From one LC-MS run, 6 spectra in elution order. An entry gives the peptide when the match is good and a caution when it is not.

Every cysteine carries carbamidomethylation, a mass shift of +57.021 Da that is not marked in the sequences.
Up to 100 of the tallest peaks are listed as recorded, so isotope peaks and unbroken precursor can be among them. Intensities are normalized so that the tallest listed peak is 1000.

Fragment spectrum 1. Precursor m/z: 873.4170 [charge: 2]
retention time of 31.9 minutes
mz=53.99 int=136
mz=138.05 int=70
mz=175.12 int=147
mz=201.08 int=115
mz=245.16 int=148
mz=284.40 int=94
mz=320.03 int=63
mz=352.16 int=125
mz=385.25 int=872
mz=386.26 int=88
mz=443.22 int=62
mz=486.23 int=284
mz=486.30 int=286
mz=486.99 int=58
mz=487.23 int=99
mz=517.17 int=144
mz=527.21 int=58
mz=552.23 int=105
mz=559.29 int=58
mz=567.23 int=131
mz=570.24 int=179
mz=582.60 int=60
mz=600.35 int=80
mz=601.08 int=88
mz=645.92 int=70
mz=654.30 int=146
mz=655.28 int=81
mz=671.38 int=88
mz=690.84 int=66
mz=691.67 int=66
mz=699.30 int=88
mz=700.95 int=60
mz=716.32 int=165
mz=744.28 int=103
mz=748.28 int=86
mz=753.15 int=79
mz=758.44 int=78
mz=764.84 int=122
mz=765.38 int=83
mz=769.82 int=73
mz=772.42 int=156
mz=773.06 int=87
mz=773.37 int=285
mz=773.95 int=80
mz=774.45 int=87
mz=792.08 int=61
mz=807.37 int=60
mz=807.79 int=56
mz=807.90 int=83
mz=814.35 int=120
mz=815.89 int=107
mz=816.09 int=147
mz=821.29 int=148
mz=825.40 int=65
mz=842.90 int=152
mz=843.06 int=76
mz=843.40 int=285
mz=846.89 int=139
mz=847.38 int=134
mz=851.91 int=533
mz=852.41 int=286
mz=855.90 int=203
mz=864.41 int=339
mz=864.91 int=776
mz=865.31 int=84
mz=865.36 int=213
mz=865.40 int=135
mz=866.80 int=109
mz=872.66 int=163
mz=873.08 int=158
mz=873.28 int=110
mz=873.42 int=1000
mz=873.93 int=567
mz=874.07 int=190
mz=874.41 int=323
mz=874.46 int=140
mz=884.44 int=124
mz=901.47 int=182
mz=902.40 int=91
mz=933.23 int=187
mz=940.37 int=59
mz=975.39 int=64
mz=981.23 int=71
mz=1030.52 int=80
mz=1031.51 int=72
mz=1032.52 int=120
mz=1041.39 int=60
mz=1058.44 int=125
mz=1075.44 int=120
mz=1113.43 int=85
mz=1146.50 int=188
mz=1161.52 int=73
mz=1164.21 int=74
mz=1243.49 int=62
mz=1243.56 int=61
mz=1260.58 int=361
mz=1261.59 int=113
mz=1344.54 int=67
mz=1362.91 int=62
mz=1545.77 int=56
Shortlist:
1. AENK[Carbamyl]TEEETANTPIR [0.80]
2. none of these [0.20]
Peak annotations: 175.12 (y1), 201.08 (b2), 385.25 (y3), 386.26 (y3+i), 486.23 (b4), 486.30 (y4), 487.23 (b4+i), 570.24 (b5-17), 600.35 (y5), 671.38 (y6), 699.30 (b6-17), 716.32 (b6), 772.42 (y7), 773.37 (y13(2+)), 864.41 (prec-18(2+)), 864.91 (prec-17(2+)), 865.40 (prec-17(2+)+i), 873.42 (prec(2+)), 884.44 (y8-17), 901.47 (y8), 1030.52 (y9), 1058.44 (b9-17), 1075.44 (b9), 1146.50 (b10), 1243.49 (b11-17), 1243.56 (y11-17), 1260.58 (y11), 1261.59 (y11+i), 1344.54 (b12-17), 1545.77 (y13)

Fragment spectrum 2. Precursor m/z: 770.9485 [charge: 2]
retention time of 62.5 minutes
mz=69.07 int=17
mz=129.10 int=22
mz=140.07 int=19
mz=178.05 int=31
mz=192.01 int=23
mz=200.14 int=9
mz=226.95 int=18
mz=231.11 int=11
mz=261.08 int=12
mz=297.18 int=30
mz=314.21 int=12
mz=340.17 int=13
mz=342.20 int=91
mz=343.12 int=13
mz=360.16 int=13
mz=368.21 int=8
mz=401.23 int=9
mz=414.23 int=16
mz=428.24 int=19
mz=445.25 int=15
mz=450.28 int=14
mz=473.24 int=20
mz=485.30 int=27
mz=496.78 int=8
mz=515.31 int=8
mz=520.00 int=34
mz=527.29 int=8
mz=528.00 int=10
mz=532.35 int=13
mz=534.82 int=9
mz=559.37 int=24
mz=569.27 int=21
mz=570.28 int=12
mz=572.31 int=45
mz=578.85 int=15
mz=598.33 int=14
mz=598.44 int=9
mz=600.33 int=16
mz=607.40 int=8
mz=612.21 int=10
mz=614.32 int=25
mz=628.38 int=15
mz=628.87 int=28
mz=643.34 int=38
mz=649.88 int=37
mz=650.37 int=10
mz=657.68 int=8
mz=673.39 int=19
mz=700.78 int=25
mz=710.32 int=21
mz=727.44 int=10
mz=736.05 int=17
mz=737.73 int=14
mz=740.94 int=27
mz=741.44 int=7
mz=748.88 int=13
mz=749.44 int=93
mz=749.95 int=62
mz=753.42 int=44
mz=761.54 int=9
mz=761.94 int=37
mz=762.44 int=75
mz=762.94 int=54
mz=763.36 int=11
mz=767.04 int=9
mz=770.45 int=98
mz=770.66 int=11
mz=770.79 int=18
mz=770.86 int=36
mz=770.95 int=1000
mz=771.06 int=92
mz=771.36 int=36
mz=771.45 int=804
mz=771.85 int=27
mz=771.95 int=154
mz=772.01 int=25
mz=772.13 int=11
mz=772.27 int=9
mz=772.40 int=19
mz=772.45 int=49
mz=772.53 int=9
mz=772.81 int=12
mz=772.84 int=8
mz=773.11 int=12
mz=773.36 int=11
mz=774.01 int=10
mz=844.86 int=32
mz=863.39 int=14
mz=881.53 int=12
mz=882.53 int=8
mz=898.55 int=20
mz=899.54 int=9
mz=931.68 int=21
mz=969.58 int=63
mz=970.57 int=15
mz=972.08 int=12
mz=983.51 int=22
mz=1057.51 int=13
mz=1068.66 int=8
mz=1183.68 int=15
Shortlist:
1. ELVMVAKPDVK[Carbamyl]LR [0.70]
2. ELVMVAK[Carbamyl]PDVKLR [0.10]
3. none of these [0.20]
Species: Haloferax mediterranei
Peak annotations for the leading candidate: 314.21 (a3), 342.20 (b3), 473.24 (b4), 485.30 (y8(2+)), 534.82 (y9(2+)), 572.31 (b5), 643.34 (b6), 649.88 (y11(2+)), 673.39 (y5), 753.42 (y6-17), 761.94 (prec-18(2+)), 762.44 (prec-17(2+)), 762.94 (prec-17(2+)+i), 770.95 (prec(2+)), 771.45 (prec(2+)+i), 771.95 (prec(2+)+2i), 881.53 (y7-17), 882.53 (y7-17+i), 898.55 (y7), 899.54 (y7+i), 969.58 (y8), 970.57 (y8+i), 983.51 (b9), 1068.66 (y9)

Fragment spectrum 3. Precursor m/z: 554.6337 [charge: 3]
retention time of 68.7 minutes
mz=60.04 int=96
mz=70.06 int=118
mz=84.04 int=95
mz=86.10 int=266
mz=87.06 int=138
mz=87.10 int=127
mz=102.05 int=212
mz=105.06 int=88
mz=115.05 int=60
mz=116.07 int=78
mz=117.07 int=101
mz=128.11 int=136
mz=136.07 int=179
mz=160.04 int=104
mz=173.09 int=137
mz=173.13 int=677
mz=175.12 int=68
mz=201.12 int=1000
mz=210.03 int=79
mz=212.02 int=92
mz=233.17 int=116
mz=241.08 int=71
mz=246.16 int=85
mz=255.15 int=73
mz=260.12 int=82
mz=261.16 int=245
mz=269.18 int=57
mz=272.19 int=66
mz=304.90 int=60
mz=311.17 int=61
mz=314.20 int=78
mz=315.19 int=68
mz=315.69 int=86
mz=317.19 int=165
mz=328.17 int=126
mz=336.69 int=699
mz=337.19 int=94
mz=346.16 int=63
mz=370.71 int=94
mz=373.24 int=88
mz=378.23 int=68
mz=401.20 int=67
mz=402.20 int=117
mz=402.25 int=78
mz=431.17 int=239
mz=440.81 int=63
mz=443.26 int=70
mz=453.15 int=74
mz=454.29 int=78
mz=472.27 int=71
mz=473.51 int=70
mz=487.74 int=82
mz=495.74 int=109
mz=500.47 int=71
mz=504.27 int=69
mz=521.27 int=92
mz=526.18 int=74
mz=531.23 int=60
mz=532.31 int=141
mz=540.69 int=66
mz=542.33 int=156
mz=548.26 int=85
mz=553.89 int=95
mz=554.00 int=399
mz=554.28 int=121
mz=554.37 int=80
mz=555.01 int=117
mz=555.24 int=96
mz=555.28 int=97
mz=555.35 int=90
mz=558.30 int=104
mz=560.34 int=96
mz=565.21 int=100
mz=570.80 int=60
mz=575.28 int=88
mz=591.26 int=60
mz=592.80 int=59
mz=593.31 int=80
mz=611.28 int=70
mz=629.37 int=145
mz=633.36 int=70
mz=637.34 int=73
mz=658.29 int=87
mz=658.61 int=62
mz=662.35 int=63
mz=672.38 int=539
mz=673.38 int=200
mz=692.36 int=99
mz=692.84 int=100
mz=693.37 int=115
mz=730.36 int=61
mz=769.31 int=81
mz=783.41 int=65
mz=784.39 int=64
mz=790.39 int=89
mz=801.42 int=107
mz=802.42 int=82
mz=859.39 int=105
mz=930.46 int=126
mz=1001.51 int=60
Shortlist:
1. SILFVTAEEPSK[Carbamyl]AAR [0.90]
Formula: C73H120N20O24 | Precursor mass error: +0.5 ppm | Intensity explained: 44% | Species: Haloferax mediterranei
Peak annotations: 60.04 (a1), 70.06 (Imm-P), 86.10 (Imm-L/I), 102.05 (Imm-E), 173.09 (internal-TA), 173.13 (a2), 175.12 (y1), 201.12 (b2), 246.16 (y2), 314.20 (b3), 317.19 (y3), 328.17 (y6-17(2+)), 336.69 (y6(2+)), 337.19 (y6(2+)+i), 401.20 (internal-VTAE), 443.26 (b4-18), 542.33 (b5-18), 558.30 (y5-17), 560.34 (b5), 592.80 (y11-17(2+)), 672.38 (y6), 673.38 (y6+i), 783.41 (y7-18), 784.39 (y7-17), 801.42 (y7), 930.46 (y8), 1001.51 (y9)

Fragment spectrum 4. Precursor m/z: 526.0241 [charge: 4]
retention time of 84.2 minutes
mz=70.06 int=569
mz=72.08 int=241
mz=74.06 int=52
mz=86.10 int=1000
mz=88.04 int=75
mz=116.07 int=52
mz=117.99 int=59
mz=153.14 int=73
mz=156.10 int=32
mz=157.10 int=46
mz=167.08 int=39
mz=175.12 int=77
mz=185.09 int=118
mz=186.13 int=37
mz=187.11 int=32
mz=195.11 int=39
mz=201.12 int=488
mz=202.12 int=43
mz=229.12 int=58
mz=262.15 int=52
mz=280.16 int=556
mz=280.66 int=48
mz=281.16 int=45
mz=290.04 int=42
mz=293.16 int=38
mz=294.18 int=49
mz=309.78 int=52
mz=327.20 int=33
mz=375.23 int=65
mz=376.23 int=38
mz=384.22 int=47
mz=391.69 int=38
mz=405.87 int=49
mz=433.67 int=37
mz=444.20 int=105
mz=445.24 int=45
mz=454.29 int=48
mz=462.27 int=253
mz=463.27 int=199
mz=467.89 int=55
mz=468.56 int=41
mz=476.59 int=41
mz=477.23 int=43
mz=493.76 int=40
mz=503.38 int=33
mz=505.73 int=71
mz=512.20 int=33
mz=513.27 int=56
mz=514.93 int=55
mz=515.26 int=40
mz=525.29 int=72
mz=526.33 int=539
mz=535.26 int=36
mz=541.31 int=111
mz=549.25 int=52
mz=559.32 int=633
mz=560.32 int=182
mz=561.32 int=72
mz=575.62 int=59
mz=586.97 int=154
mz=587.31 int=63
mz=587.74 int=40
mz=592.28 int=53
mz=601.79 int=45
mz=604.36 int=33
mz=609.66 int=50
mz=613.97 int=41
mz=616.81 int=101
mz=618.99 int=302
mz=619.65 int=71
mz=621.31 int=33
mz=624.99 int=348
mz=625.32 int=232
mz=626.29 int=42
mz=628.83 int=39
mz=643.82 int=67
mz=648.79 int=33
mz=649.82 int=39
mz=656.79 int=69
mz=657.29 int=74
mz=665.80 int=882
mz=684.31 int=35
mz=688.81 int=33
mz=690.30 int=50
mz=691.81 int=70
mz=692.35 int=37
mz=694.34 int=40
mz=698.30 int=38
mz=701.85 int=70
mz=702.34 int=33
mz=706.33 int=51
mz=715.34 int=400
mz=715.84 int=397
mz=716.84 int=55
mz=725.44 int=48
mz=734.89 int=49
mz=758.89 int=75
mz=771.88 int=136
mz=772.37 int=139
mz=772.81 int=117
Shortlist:
1. DLNSQGLRPPVDVLPSLSR, carrying a calcium ion in place of two protons (+37.947 Da) at an undetermined site [0.90]
Species: Haloferax mediterranei
Peak annotations: 70.06 (Imm-P), 72.08 (Imm-V), 86.10 (Imm-L/I), 88.04 (a1), 157.10 (internal-PS-28), 175.12 (y1), 185.09 (internal-PS), 195.11 (internal-PP), 201.12 (a2), 229.12 (b2), 262.15 (y2), 280.16 (y5(2+)), 280.66 (y5(2+)+i), 294.18 (internal-PPV), 375.23 (y3), 445.24 (y4-17), 462.27 (y4), 541.31 (y5-18), 559.32 (y5), 560.32 (y5+i), 561.32 (y5+2i), 586.97 (y16(3+)), 624.99 (y17(3+)), 657.29 (b12-17(2+)), 665.80 (b12(2+)), 706.33 (b13-18(2+)), 715.34 (b13(2+)), 715.84 (b13(2+)+i), 734.89 (y13-18(2+)), 771.88 (b14(2+))

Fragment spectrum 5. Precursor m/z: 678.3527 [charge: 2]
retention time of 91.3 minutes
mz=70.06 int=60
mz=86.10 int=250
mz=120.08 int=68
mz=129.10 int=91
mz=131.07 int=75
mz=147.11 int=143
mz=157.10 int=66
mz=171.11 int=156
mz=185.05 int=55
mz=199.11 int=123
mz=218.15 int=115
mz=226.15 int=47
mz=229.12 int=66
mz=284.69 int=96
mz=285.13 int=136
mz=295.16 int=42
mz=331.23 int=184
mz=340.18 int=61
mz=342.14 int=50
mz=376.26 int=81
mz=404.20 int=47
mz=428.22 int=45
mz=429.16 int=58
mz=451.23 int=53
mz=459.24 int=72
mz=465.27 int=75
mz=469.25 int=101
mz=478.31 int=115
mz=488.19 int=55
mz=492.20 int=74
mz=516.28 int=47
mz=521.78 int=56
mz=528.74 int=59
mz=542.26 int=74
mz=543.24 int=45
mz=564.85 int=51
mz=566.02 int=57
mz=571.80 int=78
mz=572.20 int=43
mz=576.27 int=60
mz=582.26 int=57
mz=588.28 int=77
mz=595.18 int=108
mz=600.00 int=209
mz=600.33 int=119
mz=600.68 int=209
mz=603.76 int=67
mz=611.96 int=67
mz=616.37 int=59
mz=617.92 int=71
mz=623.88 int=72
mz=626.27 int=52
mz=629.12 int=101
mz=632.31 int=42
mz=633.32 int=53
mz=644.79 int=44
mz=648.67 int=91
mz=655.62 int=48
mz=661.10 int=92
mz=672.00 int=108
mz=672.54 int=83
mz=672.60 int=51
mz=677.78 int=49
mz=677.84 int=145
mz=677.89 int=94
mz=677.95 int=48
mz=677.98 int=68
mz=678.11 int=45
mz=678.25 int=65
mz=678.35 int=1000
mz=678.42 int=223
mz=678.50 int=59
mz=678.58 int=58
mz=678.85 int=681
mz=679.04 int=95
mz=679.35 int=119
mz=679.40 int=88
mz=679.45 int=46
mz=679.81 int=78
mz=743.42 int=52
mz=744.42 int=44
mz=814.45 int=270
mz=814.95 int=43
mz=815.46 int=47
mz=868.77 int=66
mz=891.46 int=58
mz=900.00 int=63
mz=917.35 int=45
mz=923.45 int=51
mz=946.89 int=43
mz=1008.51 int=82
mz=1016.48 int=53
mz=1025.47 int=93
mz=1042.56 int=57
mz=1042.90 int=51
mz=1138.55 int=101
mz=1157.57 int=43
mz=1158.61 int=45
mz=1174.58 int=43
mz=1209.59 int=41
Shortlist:
1. [Formyl]-GIDDLAQHFLAK [0.60]
2. none of these [0.40]
Peak annotations: 86.10 (Imm-L/I), 120.08 (Imm-F), 147.11 (y1), 171.11 (a2), 199.11 (b2), 218.15 (y2), 331.23 (y3), 428.22 (internal-DLAQ), 429.16 (b4), 469.25 (internal-HFLA), 478.31 (y4), 521.78 (y9(2+)), 542.26 (b5), 678.35 (prec(2+)), 743.42 (y6), 744.42 (y6+i), 814.45 (y7), 815.46 (y7+i), 1025.47 (b9), 1042.56 (y9), 1138.55 (b10), 1157.57 (y10), 1209.59 (b11)

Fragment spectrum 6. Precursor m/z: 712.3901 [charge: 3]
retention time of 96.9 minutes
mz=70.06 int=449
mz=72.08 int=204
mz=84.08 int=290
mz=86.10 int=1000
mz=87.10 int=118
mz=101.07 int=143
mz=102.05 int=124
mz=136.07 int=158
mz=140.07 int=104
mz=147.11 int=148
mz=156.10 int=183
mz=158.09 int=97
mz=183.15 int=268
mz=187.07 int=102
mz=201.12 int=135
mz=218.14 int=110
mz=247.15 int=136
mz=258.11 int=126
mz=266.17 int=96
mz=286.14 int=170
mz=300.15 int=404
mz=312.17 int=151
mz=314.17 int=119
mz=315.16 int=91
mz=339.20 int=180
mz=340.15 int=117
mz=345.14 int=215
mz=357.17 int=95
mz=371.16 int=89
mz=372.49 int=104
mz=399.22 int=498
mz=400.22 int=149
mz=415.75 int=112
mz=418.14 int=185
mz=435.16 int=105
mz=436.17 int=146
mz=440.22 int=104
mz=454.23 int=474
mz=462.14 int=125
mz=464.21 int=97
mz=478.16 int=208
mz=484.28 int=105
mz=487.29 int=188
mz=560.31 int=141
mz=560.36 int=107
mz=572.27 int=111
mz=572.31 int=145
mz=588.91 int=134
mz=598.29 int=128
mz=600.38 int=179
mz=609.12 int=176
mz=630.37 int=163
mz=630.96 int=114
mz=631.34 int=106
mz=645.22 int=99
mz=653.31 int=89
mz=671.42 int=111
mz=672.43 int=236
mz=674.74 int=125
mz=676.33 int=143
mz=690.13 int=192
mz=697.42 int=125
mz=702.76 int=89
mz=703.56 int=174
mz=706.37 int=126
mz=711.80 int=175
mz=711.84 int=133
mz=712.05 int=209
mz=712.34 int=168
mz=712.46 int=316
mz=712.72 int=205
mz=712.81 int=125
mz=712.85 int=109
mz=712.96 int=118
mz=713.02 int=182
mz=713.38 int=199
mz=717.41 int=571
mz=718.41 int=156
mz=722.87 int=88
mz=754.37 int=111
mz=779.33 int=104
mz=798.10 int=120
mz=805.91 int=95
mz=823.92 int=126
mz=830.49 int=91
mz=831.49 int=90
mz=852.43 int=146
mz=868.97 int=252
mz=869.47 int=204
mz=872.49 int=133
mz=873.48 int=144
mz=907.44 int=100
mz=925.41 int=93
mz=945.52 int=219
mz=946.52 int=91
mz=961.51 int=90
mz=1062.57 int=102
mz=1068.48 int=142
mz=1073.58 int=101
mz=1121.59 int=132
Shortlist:
1. IGEVPLQDPLGADISGEALLK [0.99]
Formula: C95H159N23O32 | Precursor mass error: -1.7 ppm | Intensity explained: 41% | Species: Haloferax mediterranei
Peak annotations: 70.06 (Imm-P), 72.08 (Imm-V), 84.08 (Imm-K-17), 86.10 (Imm-L/I), 87.10 (Imm-L/I+i), 101.07 (Imm-Q), 147.11 (y1), 258.11 (internal-GEA), 286.14 (internal-GEV), 300.15 (b3), 314.17 (internal-EAL), 345.14 (internal-SGEA), 399.22 (b4), 400.22 (b4+i), 415.75 (y8(2+)), 454.23 (internal-PLQD), 630.37 (y6), 717.41 (y7), 718.41 (y7+i), 830.49 (y8), 831.49 (y8+i), 852.43 (b8), 868.97 (y17(2+)), 869.47 (y17(2+)+i), 945.52 (y9), 946.52 (y9+i), 1062.57 (b10), 1073.58 (y11)

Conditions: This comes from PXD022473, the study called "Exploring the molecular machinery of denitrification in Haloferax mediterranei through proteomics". The sample material stems from Haloferax mediterranei ATCC 33500. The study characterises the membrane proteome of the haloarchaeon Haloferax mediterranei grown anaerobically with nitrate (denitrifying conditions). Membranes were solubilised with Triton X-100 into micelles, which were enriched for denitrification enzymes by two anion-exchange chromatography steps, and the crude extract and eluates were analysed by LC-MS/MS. Sample details: strain: R-4 (ATCC 33500); material: membrane fraction (detergent micelles); genotype: wild type; treatment: anaerobic with 50 mM nitrate (denitrifying); time: 6 days anaerobic incubation; medium: 20% salt water with 0.5% yeast extract; extract: Triton X-100 solubilised membrane proteins; method: reversed-phase peptide LC, positive ESI QTOF, Auto MS/MS. The protein sample was treated with trypsin for digestion. How were the ions fragmented? By CID.